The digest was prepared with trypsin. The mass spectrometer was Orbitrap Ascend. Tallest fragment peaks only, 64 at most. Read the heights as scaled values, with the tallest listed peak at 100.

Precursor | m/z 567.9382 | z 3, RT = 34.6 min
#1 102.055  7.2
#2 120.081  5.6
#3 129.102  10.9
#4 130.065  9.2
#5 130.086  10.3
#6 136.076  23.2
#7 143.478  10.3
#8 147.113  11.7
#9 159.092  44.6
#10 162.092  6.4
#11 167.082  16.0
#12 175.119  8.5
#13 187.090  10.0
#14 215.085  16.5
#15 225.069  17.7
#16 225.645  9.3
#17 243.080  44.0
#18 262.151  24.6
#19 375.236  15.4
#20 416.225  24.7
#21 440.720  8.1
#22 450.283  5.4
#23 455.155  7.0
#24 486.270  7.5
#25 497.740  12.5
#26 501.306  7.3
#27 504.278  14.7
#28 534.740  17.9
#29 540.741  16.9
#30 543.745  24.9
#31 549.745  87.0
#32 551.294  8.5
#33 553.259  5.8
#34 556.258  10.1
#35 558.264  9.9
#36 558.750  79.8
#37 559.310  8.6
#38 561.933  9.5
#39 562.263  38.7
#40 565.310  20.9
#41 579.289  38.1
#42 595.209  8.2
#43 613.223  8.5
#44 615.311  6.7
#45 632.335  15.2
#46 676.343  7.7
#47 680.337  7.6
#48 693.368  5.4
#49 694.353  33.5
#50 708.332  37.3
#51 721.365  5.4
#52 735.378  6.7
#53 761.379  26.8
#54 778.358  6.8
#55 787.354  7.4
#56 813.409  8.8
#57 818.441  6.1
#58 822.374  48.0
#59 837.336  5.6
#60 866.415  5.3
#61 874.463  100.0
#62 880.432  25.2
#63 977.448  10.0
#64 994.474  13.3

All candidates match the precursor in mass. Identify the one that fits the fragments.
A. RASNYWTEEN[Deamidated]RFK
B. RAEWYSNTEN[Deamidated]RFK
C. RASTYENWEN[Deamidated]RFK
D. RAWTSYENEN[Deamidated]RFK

Result: C, RASTYENWEN[Deamidated]RFK.

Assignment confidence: 0.99
Assignments: 102.055: immonium E, 120.081: immonium F, 129.102: y1-H2O, 130.086: y1-NH3, 136.076: immonium Y, 147.113: y1, 159.092: immonium W, 225.645: y3^2, 416.225: b4, 440.720: y6^2, 450.283: y3, 497.740: y7^2, 551.294: a5, 553.259: y8-H2O^2, 561.933: prec-H2O^3, 562.263: y8^2, 565.310: y4, 579.289: b5, 676.343: y5-H2O, 680.337: a6, 694.353: y5, 708.332: b6, 822.374: b7, 880.432: y6, 977.448: y7-NH3, 994.474: y7